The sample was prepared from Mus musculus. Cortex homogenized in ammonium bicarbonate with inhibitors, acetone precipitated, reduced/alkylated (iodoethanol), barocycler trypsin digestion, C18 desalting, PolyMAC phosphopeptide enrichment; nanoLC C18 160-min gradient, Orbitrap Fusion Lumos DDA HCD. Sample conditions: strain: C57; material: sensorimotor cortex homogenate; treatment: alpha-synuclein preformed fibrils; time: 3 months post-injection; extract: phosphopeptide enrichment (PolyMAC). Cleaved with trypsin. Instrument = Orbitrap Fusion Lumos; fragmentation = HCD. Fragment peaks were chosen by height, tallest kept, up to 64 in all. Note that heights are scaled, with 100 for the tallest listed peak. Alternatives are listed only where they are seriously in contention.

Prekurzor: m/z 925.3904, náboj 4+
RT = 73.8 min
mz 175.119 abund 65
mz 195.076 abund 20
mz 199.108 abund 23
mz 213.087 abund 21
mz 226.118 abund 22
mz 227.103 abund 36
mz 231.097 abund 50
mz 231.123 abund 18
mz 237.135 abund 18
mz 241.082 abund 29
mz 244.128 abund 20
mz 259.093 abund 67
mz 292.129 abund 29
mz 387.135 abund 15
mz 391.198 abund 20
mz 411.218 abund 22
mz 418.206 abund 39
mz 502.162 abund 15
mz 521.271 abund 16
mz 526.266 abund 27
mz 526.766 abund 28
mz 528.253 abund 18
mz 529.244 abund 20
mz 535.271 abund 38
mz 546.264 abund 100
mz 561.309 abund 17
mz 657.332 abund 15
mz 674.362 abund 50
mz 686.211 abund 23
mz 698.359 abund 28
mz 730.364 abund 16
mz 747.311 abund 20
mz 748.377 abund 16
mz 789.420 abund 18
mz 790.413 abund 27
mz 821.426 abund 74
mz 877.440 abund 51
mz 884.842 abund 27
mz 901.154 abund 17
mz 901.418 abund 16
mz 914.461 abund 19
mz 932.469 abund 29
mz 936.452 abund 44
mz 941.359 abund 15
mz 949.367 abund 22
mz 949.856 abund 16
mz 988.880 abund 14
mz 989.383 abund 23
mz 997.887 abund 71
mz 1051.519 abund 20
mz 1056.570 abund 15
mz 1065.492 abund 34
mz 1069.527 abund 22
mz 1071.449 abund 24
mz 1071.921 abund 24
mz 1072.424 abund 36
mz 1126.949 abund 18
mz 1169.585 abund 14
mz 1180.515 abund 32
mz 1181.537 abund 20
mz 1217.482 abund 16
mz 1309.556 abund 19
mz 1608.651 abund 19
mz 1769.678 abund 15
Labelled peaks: 175.119: y1; 199.108: PE-CO internal; 227.103: PE internal; 231.097: a2; 237.135: HV internal; 241.082: b2-H2O; 244.128: DK internal; 259.093: b2; 292.129: YQ internal; 387.135: PEC(cam) internal; 391.198: DKF internal; 411.218: y6^2; 418.206: y3; 502.162: PEC(cam)D internal; 526.266: b9-H2O^2; 526.766: b9-NH3^2; 528.253: y4-H2O; 529.244: y4-NH3; 535.271: b9^2; 546.264: y4; 657.332: y5-NH3; 674.362: y5; 730.364: b12^2; 747.311: y12-H3PO4^2; 821.426: y6; 884.842: y14-H3PO4^2; 914.461: b8-H2O; 932.469: b8; 936.452: y7; 949.367: y15-H3PO4^2; 997.887: y16-H3PO4^2; 1051.519: b9-H2O; 1065.492: y8; 1069.527: b9; 1071.449: y25^3; 1180.515: y9; 1309.556: y10; 1608.651: y13-H3PO4
Hits: {"EEIDKFGIHVYQFPEC(cam)DS(ph)DEDEDFKQQDR": 0.99}
Mods: carbamidomethylation on C16 and phosphorylation on S18 | Formula: C156H225N40O61PS | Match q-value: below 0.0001 | Observed mass: 3697.532 Da | Order not fixed by the main ion series: I3-D4, K5-I8, V10-Q12, F13-D19, Q27-D28